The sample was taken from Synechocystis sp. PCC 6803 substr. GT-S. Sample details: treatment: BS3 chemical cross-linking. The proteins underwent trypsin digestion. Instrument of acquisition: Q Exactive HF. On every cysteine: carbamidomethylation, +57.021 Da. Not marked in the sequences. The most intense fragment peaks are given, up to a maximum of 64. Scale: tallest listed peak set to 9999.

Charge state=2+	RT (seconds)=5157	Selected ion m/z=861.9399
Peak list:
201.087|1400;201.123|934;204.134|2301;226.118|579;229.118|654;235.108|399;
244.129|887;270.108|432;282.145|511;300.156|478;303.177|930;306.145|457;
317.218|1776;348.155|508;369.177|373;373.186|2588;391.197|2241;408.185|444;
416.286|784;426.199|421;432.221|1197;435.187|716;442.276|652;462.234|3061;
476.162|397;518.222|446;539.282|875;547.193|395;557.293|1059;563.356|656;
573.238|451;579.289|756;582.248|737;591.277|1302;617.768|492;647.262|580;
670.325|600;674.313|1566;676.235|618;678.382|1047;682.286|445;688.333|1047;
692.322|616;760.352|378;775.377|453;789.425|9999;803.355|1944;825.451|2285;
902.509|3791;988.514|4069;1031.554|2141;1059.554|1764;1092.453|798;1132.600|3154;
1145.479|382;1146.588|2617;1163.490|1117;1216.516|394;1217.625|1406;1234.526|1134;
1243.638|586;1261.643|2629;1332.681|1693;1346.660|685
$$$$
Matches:
  [Carbamyl]-LSFAETELPLFEQR - 90%
Chemical formula: C78H119N19O25
Monoisotopic mass: 1721.8625 Da
Intensity explained: 55%
Backbone bonds with an ion: 10 of 13
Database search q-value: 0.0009
From protein: ATP synthase gamma chain (atpG, P17253)
Position in protein: 60-73
Species: Synechocystis sp.
Precursor neutral mass: 1721.865 Da
Peak assignments: [(303.177, "y2"), (432.221, "y3"), (579.289, "y4"), (789.425, "y6"), (902.509, "y7"), (1031.554, "y8"), (1132.600, "y9"), (1261.643, "y10"), (1332.681, "y11"), (244.129, "b2"), (391.197, "b3"), (462.234, "b4"), (591.277, "b5"), (692.322, "b6"), (1243.638, "y10-H2O"), (775.377, "y13-NH3^2"), (226.118, "b2-H2O"), (373.186, "b3-H2O"), (674.313, "b6-H2O"), (803.355, "b7-H2O"), (201.087, "int(AE)"), (235.108, "int(SF)"), (306.145, "int(SFA)"), (348.155, "int(FAE)"), (435.187, "int(SFAE)")]